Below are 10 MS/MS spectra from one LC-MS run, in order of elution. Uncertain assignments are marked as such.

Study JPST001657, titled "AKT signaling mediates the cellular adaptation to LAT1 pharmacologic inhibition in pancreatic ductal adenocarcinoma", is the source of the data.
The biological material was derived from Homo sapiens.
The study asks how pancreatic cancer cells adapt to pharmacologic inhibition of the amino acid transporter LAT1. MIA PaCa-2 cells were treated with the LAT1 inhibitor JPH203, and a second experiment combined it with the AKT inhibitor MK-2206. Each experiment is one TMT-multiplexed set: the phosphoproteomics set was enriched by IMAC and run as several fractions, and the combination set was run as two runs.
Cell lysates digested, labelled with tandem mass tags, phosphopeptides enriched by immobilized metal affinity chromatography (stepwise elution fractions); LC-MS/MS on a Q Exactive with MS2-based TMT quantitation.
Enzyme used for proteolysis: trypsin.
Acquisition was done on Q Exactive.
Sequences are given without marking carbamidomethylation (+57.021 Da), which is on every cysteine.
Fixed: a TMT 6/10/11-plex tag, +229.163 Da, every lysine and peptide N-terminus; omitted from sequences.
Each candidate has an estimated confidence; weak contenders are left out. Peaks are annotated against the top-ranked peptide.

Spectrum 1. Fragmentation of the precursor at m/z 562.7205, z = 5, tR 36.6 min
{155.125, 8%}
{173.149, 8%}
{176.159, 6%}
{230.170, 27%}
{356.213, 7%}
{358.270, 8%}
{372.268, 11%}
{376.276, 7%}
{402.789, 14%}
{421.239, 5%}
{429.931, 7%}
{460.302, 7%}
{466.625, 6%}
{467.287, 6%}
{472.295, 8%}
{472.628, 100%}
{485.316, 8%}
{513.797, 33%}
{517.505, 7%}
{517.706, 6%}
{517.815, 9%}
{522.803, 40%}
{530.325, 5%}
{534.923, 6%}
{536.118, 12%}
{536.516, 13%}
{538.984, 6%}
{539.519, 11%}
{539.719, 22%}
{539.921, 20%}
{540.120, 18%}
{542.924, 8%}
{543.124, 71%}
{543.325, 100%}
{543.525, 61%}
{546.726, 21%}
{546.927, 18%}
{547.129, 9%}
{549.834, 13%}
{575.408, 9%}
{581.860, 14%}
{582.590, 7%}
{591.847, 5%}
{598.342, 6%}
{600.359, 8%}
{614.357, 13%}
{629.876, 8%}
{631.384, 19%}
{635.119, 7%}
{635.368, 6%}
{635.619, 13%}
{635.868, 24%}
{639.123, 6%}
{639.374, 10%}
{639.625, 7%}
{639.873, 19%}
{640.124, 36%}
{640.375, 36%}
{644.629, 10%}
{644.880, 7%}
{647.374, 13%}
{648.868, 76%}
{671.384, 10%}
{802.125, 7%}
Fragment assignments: none
Top candidate: no peptide assigned

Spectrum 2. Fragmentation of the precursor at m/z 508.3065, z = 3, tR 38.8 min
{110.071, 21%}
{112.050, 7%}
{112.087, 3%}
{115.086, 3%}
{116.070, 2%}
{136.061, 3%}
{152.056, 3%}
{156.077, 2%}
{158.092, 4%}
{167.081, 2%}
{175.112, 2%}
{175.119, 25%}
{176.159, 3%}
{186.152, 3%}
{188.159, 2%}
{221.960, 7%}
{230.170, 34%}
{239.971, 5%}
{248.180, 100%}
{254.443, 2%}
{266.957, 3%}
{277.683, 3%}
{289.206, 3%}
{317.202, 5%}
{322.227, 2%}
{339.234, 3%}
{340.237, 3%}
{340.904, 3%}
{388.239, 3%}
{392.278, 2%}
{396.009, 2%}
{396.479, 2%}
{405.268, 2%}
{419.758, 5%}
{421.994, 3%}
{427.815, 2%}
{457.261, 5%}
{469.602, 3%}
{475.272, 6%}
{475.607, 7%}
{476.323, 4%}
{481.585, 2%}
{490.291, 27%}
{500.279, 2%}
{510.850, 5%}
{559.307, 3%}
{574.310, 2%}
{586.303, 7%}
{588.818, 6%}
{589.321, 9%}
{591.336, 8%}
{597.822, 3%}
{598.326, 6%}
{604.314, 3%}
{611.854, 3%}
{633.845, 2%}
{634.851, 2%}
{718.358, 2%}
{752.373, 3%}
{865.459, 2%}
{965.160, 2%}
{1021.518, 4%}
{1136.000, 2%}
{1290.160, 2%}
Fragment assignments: none
Top candidate: no reliable match

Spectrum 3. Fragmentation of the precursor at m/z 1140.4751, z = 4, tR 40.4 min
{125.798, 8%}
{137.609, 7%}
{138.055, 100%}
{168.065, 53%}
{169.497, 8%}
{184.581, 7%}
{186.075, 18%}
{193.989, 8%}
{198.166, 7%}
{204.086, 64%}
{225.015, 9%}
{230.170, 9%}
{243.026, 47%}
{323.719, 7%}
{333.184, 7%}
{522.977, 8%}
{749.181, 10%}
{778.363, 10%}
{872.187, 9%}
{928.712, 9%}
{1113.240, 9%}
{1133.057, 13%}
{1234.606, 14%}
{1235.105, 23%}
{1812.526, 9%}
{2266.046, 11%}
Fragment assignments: none
Top candidate: unidentified

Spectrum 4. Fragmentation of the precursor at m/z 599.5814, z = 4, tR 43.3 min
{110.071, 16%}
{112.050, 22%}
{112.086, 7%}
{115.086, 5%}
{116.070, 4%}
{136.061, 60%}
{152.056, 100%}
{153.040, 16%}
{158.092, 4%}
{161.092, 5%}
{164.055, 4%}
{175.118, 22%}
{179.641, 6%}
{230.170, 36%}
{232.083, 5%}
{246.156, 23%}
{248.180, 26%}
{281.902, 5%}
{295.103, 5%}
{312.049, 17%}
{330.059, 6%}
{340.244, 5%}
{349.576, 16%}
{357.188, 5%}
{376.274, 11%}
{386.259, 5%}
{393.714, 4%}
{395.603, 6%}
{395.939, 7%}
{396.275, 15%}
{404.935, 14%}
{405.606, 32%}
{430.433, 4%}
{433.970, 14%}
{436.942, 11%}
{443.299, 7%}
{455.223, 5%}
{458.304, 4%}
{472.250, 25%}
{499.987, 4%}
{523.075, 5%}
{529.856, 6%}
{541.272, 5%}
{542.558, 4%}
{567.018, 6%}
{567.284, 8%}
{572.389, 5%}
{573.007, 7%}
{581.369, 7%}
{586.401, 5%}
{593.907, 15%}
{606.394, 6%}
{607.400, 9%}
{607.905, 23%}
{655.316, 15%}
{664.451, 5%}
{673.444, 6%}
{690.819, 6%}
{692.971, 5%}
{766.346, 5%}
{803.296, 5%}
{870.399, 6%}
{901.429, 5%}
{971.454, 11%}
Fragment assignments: none
Top candidate: no confident match

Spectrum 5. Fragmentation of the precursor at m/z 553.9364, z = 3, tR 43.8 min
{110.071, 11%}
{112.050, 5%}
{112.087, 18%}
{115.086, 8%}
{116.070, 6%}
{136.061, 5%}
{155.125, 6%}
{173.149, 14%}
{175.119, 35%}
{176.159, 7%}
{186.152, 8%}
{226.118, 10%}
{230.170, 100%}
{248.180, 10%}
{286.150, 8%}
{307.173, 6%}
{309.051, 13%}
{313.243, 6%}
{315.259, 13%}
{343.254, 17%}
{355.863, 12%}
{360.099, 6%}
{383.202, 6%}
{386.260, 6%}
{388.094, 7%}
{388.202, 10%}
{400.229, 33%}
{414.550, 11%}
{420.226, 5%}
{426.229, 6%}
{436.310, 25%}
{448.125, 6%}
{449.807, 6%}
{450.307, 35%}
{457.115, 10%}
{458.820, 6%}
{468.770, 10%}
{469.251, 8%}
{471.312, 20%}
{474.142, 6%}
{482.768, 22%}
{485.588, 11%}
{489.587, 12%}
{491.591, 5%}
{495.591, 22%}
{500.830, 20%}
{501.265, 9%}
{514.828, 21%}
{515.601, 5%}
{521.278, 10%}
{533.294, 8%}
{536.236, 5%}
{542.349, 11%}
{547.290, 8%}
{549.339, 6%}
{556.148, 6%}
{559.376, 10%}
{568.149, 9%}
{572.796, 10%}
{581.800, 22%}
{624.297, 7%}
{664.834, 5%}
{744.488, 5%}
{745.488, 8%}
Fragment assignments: none
Top candidate: not identified

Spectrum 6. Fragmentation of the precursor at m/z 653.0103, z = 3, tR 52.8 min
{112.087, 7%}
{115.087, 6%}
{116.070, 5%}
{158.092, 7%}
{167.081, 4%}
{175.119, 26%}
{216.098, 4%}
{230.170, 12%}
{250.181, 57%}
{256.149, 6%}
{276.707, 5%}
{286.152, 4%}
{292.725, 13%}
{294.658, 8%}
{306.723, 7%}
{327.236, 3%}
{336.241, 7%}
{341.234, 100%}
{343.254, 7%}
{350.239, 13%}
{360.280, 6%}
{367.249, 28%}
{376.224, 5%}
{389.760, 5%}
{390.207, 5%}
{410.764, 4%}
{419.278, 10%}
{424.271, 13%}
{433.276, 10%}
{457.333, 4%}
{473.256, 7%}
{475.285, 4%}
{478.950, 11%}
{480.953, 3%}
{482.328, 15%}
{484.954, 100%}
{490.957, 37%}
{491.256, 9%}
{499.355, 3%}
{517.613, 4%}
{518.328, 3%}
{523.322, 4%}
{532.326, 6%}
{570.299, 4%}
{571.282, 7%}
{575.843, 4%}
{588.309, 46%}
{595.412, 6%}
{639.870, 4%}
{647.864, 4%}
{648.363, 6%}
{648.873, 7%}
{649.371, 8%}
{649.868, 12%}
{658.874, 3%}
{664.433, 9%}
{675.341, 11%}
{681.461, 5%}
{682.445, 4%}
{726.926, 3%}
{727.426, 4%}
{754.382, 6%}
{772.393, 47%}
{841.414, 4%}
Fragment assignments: none
Top candidate: not identified

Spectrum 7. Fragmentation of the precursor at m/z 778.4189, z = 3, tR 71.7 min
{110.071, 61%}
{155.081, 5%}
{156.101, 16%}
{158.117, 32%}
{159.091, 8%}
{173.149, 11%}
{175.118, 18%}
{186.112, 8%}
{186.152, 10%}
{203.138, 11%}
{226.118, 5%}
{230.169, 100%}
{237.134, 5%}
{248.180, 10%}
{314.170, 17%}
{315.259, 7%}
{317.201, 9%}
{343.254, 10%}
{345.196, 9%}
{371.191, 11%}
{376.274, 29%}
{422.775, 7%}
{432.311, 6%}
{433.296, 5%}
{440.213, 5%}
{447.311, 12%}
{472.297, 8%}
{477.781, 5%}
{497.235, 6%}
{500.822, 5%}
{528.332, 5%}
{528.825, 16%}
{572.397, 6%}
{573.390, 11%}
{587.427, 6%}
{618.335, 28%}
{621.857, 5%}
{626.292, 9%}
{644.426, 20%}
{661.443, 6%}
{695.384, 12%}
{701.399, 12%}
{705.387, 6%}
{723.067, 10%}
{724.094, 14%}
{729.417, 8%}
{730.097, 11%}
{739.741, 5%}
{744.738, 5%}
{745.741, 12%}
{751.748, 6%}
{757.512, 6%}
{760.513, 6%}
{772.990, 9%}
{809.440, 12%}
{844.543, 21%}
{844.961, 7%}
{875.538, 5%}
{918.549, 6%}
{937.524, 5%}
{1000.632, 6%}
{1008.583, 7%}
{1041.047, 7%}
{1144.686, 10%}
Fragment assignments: none
Top candidate: no peptide assigned

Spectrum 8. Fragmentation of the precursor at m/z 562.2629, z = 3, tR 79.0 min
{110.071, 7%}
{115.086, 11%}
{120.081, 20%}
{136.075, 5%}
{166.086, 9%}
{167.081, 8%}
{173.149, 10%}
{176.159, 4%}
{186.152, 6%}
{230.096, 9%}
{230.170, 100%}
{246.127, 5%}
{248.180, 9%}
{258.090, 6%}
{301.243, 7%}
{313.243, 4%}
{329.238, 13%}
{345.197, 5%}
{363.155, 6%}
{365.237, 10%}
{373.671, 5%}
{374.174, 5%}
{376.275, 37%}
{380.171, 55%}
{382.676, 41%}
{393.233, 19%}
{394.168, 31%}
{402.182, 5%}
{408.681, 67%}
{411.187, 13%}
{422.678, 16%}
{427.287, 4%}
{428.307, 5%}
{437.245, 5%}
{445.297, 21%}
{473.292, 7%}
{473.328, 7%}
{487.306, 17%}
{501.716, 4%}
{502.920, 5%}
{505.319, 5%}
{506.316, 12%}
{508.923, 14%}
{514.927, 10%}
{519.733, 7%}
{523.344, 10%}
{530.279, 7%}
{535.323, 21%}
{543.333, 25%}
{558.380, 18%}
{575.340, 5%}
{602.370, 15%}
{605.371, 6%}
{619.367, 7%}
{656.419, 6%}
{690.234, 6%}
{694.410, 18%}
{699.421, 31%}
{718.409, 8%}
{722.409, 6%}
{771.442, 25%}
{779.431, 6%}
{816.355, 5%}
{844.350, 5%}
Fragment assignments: none
Top candidate: no reliable match

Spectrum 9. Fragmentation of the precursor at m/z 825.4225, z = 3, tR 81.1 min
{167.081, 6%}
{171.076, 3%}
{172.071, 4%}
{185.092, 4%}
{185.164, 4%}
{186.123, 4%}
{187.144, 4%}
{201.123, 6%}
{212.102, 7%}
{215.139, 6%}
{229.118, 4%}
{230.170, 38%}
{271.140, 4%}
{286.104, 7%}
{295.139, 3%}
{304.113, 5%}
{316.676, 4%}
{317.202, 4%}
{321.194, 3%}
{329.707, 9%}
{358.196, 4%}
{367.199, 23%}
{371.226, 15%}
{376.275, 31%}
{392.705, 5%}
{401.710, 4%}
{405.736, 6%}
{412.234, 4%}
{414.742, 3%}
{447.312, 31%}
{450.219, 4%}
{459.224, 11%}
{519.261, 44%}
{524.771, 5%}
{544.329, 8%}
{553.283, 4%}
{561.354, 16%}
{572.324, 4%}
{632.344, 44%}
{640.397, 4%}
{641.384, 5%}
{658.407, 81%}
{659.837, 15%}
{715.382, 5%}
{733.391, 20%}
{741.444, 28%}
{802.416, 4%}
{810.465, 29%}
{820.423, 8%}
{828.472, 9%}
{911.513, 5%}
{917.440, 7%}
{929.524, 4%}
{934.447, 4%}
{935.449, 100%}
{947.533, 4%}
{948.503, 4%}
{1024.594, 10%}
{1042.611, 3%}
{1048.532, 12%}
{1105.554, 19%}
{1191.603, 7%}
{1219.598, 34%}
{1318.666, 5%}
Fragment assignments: none
Top candidate: no reliable match

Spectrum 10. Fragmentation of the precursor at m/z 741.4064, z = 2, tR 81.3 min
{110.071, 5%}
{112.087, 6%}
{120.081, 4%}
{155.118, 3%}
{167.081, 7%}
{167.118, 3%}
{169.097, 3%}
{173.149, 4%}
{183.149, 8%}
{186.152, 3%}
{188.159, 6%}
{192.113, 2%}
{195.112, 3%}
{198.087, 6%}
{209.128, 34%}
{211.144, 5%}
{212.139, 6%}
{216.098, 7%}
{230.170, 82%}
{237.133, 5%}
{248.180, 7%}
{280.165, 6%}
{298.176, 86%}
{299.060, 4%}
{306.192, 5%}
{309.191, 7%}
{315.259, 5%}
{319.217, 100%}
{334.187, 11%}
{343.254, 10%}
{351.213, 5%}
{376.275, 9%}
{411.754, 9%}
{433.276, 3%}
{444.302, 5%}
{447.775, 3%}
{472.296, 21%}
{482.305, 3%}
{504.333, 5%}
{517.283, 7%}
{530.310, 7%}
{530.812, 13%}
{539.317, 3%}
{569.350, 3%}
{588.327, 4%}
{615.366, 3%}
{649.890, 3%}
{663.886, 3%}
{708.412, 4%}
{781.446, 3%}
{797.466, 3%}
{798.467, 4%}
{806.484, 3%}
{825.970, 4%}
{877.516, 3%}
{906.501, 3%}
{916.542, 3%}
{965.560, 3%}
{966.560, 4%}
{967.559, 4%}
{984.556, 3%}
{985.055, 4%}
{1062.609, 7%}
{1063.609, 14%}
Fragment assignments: none
Top candidate: none found